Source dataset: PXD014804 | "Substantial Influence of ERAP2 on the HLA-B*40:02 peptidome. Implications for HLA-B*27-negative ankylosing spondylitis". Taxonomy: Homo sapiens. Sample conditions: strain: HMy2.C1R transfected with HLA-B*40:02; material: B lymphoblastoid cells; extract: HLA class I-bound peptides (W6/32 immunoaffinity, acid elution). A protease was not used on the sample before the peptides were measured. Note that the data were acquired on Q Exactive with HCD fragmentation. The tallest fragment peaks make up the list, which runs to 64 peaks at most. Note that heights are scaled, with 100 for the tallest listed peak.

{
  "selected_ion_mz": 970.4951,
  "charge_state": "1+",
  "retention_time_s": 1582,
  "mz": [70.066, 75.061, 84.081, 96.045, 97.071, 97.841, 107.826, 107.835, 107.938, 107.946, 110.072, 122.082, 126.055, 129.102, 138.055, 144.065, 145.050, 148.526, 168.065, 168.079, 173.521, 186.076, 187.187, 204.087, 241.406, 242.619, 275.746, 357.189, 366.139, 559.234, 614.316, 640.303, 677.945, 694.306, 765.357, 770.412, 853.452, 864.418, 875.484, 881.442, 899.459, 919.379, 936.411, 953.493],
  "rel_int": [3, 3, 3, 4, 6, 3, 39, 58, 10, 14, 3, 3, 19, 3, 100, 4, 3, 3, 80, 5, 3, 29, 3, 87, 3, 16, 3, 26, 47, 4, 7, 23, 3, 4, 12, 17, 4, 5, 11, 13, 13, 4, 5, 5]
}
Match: AERPGEAAVA (confidence 0.99)
Modified residues: none; Formula: C40H67N13O15; Intensity explained: 18%; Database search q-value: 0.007; Protein match: Myristoylated alanine-rich C-kinase substrate (MARCKS, P29966); Organism: Homo sapiens
Ion assignments:
ion	m/z
imm(P)	70.066
b3	357.189
y7	614.316
b6	640.303
b7-NH3	694.306
b8-NH3	765.357
y8	770.412
a9	853.452
b9-NH3	864.418
b9	881.442
y9	899.459